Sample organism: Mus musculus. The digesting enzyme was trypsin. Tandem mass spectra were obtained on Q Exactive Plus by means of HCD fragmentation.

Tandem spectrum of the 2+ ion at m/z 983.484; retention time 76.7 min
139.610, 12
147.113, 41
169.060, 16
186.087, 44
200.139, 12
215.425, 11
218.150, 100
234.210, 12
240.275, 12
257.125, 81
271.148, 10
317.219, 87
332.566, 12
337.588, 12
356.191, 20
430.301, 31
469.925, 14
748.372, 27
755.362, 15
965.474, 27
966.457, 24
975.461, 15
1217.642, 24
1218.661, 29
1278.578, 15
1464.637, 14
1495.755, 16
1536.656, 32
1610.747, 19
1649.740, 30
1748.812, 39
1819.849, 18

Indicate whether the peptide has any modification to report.
Negative.

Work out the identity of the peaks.
y2 218.150
y3 317.219
b3 257.125
b2 186.087
y1 147.113
b16 1748.812
b14 1536.656
y4 430.301
b15 1649.740
y13²⁺ 748.372
y11 1217.642
b4 356.191
y14 1610.747
b17 1819.849
y13 1495.755
b2-NH3 169.060
b12 1278.578
y2-H2O 200.139

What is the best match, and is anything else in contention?
GQAVDYDGSRTQEEIVAK
Estimated confidence: very high

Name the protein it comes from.
Protein disulfide-isomerase A4 (Pdia4, P08003), residues 139 to 156.